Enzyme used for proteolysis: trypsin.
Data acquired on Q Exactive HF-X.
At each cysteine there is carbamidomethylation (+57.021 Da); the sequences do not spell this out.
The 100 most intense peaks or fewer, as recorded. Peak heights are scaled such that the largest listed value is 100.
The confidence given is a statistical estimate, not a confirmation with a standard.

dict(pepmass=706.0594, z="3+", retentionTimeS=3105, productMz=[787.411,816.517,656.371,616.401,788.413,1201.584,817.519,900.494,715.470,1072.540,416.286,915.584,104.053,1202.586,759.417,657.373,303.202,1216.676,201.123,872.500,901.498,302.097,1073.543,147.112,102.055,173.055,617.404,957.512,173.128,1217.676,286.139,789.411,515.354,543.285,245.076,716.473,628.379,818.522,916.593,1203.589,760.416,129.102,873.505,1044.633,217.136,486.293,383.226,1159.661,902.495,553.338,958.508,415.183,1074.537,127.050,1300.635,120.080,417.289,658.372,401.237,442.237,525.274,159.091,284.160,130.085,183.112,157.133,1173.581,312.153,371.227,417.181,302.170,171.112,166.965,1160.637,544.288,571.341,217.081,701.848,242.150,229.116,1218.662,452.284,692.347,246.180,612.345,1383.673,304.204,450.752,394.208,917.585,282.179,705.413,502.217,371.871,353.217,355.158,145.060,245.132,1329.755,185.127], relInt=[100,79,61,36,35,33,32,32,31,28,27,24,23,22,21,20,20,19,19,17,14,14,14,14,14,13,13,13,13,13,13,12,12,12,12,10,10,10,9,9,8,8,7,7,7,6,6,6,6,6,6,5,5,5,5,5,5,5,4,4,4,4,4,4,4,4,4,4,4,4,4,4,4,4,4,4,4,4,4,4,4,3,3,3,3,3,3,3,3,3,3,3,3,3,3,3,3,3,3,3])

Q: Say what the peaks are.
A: 102.055 [E immonium], 104.053 [M immonium], 120.080 [b2-NH3^2+], 129.102 [y1-H2O], 130.085 [y1-NH3], 145.060 [GD-CO internal], 147.112 [y1], 171.112 [IG internal], 173.055 [GD internal], 173.128 [VT-CO internal], 183.112 [VT-H2O internal], 201.123 [VT internal], 217.081 [DE-CO internal], 217.136 [LM-CO internal], 229.116 [EV internal], 245.076 [DE internal], 245.132 [LM internal], 246.180 [y2], 284.160 [TVT-H2O internal], 286.139 [VGE internal], 302.097 [GDE internal], 302.170 [TVT internal], 303.202 [y3], 304.204 [y3 iso1], 371.227 [TVLG internal], 394.208 [b7^2+], 401.237 [VTVT internal], 415.183 [IGDE internal], 416.286 [y4], 417.181 [MIGD internal], 417.289 [y4 iso1], 442.237 [b4], 450.752 [b8^2+], 515.354 [y5], 525.274 [b5-H2O], 543.285 [b5], 544.288 [b5 iso1], 616.401 [y6], 617.404 [y6 iso1], 628.379 [a6], 656.371 [b6], 657.373 [b6 iso1], 658.372 [b6 iso2], 692.347 [b13-H2O^2+], 715.470 [y7], 716.473 [y7 iso1], 759.417 [a7], 760.416 [a7 iso1], 787.411 [b7], 788.413 [b7 iso1], 789.411 [b7 iso2], 816.517 [y8], 817.519 [y8 iso1], 818.522 [y8 iso2], 872.500 [a8], 873.505 [a8 iso1], 900.494 [b8], 901.498 [b8 iso1], 902.495 [b8 iso2], 915.584 [y9], 916.593 [y9 iso1], 957.512 [b9], 958.508 [b9 iso1], 1044.633 [y10], 1072.540 [b10], 1073.543 [b10 iso1], 1074.537 [b10 iso2], 1159.661 [y11], 1201.584 [b11], 1202.586 [b11 iso1], 1203.589 [b11 iso2], 1216.676 [y12], 1217.676 [y12 iso1], 1329.755 [y13]

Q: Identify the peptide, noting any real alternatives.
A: RVGETLMIGDEVTVTVLGVK (confident)

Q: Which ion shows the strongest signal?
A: Peak at m/z 787.411, assigned b7: the first 7 residues (RVGETLM), charge 1+.

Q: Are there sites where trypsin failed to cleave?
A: 1 (after R1).

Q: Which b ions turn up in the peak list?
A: b4, b5, b6, b7, b8, b9, b10 and b11.

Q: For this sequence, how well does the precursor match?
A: Expected m/z 706.0609; deviation -2.2 ppm.